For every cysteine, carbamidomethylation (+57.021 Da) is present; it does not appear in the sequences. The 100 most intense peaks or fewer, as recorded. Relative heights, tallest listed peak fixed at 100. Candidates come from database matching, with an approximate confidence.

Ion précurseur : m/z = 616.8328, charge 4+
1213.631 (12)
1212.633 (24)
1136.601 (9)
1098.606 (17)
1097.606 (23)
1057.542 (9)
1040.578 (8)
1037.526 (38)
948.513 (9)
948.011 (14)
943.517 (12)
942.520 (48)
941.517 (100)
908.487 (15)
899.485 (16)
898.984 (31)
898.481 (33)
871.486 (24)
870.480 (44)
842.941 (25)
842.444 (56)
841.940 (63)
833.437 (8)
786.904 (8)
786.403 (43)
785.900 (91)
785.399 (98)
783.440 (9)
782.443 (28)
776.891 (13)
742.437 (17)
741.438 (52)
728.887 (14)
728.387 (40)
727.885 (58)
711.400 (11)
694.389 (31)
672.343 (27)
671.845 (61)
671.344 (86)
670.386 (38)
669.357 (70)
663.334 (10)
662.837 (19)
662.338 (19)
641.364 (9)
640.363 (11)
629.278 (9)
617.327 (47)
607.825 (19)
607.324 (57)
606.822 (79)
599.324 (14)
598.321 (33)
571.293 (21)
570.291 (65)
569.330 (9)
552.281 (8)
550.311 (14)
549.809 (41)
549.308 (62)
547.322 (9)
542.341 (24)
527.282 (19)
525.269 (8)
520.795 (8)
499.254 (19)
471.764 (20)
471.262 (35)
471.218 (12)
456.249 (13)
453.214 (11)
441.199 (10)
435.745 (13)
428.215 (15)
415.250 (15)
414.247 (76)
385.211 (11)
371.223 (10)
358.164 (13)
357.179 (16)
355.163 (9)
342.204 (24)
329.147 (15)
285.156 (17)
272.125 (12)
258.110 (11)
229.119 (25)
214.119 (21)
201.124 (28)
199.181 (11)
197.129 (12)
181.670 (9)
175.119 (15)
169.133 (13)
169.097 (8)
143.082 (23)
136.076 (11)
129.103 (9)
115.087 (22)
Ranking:
#1 AAAAADVVILDLEDGVAEAQKPAAR | 99%
Modifications: none; Molecular formula: C106H178N30O37; Precursor mass error: +2.1 ppm; Share of listed intensity explained: 83%; Source protein: Citrate lyase subunit beta-like protein (citE, P9WPE1); Protein positions: 24-48; Organism: Mycobacterium tuberculosis
Fragment ions:
y1: 175.119
y4: 414.247
y5: 542.341
y7: 741.438
y7(2+): 371.223
y8: 870.480
y8(2+): 435.745
y9: 941.517
y9(2+): 471.262
y10: 1040.578
y10(2+): 520.795
y11: 1097.606
y11(2+): 549.308
y12: 1212.633
y12(2+): 606.822
y13(2+): 671.344
y14(2+): 727.885
y15(2+): 785.399
y16(2+): 841.940
y17(2+): 898.481
y18(2+): 948.011
b2: 143.082
b3: 214.119
b4: 285.156
b6: 471.218
b7: 570.291
b8: 669.357
b9: 782.443
y13-18(2+): 662.338
y15-17(2+): 776.891
b6-18: 453.214
b7-18: 552.281
b24-18(2+): 1136.601
a2: 115.087
a8: 641.364
internal PA: 169.097
internal LD-28: 201.124
internal LD: 229.119
internal AAD: 258.110
internal DGV: 272.125
internal EAQ: 329.147
internal ILD: 342.204
internal AADV: 357.179
internal DLE: 358.164
internal ADVV: 385.211
y4 13C: 415.250
y9(2+) 13C: 471.764
y11(2+) 13C: 549.809
y11(2+) 13C2: 550.311
b7 13C: 571.293
y12(2+) 13C: 607.324
y12(2+) 13C2: 607.825
y13-18(2+) 13C: 662.837
y13-18(2+) 13C2: 663.334
y13(2+) 13C: 671.845
y13(2+) 13C2: 672.343
y14(2+) 13C: 728.387
y14(2+) 13C2: 728.887
y7 13C: 742.437
b9 13C: 783.440
y15(2+) 13C: 785.900
y15(2+) 13C2: 786.403
y15(2+) 13C3: 786.904
y16(2+) 13C: 842.444
y16(2+) 13C2: 842.941
y8 13C: 871.486
y17(2+) 13C: 898.984
y17(2+) 13C2: 899.485
y9 13C: 942.520
y9 13C2: 943.517
y18(2+) 13C: 948.513
y11 13C: 1098.606
y12 13C: 1213.631

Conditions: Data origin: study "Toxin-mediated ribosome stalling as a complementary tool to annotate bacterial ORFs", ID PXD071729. The sample material stems from Mycobacterium tuberculosis H37Rv. Protein digestion was performed with trypsin. Spectra were acquired on Orbitrap Eclipse.